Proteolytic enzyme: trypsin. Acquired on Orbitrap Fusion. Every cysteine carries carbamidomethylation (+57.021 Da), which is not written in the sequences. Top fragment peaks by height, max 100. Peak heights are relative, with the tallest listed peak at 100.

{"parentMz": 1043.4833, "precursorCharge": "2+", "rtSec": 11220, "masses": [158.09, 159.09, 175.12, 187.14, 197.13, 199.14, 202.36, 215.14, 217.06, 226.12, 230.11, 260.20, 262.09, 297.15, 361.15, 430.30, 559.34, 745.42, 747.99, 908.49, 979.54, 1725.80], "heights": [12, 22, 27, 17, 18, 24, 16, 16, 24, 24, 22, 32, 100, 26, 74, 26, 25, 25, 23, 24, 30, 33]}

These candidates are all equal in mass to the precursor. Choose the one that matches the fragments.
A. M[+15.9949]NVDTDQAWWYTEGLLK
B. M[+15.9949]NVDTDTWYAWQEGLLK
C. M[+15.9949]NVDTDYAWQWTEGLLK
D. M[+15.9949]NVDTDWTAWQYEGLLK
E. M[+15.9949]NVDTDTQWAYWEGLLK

Final answer: E, M[+15.9949]NVDTDTQWAYWEGLLK. Ion matches (b and y): 6 for A, 6 for B, 6 for C, 6 for D and 8 for E.

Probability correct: 99%
Assigned peaks:
- b2+, 262.09
- b3+, 361.15
- y14+, 1725.80
- y2+, 260.20
- b3-CH4SO+, 297.15
- y4+, 430.30
- y5+, 559.34
- y6+, 745.42
- y7+, 908.49
- immonium W, 159.09
- internal TQ, 230.11